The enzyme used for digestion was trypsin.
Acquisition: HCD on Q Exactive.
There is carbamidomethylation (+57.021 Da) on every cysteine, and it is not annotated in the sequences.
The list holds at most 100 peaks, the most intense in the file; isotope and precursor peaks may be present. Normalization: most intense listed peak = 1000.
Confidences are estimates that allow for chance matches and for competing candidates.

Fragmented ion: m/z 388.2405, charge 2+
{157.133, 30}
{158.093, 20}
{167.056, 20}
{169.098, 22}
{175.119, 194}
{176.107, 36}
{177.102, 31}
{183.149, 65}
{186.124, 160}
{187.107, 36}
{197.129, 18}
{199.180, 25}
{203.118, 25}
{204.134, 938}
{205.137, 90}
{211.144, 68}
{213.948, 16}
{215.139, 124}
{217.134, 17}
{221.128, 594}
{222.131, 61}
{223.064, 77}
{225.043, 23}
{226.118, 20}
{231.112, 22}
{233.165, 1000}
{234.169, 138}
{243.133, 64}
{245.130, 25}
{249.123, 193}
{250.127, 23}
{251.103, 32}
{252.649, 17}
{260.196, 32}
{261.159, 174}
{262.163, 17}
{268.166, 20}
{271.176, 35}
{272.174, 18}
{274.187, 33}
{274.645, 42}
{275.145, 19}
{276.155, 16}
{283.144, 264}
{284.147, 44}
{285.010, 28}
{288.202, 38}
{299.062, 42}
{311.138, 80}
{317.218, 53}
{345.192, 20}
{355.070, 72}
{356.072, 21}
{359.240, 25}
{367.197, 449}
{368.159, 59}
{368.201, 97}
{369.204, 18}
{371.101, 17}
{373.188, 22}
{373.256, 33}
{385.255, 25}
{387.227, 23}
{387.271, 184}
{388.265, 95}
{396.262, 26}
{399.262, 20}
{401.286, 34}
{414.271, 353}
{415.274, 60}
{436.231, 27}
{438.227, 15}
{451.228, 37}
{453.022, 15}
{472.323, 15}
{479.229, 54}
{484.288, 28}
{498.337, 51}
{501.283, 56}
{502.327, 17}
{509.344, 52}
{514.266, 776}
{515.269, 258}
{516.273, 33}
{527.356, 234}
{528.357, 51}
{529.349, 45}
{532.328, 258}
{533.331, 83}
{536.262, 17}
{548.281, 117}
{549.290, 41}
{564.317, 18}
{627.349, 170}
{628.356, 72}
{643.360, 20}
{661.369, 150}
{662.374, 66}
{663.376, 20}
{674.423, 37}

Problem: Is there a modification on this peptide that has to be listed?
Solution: No.

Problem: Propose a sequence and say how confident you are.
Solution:
- TFLPLGK (prob. 0.99)

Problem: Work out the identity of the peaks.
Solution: 186.12 y2-H2O, 187.11 y2-NH3, 204.13 y2, 205.14 y2 iso1, 221.13 a2, 222.13 a2 iso1, 231.11 b2-H2O, 249.12 b2, 250.13 b2 iso1, 268.17 int PLG, 317.22 y3, 396.26 y4-H2O, 414.27 y4, 415.27 y4 iso1, 527.36 y5, 528.36 y5 iso1, 674.42 y6

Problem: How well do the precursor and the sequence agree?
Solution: Using the theoretical m/z of 388.2393, one obtains an error of +3.2 ppm.

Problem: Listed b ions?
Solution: b2.

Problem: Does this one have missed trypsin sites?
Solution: Missed sites: 0.

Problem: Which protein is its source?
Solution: Dihydroorotate dehydrogenase B (NAD(+)), electron transfer subunit homolog (aq_1305, O67329), residues 91 to 97.